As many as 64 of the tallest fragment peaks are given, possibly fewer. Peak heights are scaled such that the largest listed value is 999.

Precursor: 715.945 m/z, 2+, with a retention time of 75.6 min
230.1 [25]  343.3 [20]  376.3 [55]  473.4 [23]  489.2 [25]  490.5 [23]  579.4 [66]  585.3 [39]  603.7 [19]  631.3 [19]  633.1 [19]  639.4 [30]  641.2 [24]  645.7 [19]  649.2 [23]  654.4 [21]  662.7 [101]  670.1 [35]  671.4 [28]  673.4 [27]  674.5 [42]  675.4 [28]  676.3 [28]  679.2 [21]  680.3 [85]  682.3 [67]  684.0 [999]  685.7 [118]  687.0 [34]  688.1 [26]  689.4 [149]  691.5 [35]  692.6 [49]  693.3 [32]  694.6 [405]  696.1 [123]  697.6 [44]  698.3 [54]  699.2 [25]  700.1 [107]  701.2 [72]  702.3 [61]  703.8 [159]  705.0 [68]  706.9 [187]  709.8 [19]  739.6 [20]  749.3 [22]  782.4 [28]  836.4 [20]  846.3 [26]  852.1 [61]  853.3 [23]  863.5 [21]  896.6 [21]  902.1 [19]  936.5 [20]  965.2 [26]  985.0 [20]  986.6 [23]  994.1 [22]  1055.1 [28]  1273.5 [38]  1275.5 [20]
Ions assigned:
376.3: y1 +K[TMT6plex]
489.2: y2 +L
749.3: y4 +M[Oxidation]I
343.3: b1 +[TMT6plex]-I
682.3: b4 +QNP
654.4: a4
706.9: parent-18^2
Leading candidate: [TMT6plex]-IQNPM[Oxidation]ILK[TMT6plex] 90%
Modified residues: a TMT 6/10/11-plex tag on the N-terminus, oxidation on M5 and a TMT 6/10/11-plex tag on K8; Theoretical neutral mass: 1429.8733 Da; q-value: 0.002; Protein: Neurobeachin (NBEA, Q8NFP9); Position in protein: 839-846

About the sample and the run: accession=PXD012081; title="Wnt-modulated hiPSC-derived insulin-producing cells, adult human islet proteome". The sample was prepared from Homo sapiens. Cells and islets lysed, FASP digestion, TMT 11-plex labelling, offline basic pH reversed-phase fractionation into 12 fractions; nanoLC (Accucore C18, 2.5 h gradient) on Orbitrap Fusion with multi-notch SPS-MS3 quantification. Digested with trypsin. The mass spectrometer used was Orbitrap Fusion, with CID as the fragmentation method. Fragment m/z values are accurate only to about 0.5.